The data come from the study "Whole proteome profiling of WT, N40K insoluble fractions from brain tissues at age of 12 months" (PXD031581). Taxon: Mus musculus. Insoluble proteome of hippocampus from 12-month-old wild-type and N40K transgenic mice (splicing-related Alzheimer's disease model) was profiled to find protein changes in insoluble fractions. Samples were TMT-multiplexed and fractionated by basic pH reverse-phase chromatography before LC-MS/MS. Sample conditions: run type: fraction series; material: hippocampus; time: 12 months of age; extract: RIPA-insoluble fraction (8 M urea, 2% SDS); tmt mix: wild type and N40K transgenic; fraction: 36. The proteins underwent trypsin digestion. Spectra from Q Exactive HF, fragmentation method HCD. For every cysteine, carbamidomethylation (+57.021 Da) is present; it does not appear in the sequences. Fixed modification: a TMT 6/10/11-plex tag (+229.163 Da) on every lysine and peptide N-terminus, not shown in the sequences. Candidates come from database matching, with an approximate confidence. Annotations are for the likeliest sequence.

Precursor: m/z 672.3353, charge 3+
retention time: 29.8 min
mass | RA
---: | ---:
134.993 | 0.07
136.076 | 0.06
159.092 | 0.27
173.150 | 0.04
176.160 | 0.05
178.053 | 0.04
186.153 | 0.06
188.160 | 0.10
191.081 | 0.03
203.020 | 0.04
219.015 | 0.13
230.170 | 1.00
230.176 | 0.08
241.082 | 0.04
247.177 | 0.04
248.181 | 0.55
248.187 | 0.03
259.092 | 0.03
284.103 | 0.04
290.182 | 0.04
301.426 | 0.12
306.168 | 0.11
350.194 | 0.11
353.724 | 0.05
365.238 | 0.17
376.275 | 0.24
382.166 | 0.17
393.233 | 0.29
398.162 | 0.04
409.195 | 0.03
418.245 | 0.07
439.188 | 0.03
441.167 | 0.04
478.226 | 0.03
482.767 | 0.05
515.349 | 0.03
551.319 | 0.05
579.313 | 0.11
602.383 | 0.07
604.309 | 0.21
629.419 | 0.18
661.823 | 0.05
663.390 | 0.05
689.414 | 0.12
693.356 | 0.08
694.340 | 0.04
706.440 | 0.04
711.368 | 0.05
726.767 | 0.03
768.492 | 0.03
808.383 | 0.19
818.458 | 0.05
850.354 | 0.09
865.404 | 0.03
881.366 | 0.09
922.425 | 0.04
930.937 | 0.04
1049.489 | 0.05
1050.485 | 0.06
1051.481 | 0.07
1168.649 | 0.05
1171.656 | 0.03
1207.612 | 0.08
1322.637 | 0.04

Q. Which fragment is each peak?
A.
376.275  y(1)
706.440  y(4)
353.724  y(4)(2+)
418.245  y(5)(2+)
482.767  y(6)(2+)
1207.612  y(9)
604.309  y(9)(2+)
1322.637  y(10)
661.823  y(10)(2+)
393.233  b(1)
579.313  b(2)
693.356  b(3)
808.383  b(4)
865.404  b(5)
922.425  b(6)
515.349  y(2)-17
602.383  y(3)-17
689.414  y(4)-17
818.458  y(5)-17
365.238  a(1)
551.319  a(2)
136.076  Y immonium
159.092  W immonium
230.170  intact tag

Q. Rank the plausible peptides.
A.
#1 YWNN[Deamidated]GGEEESSRK (confidence 0.99)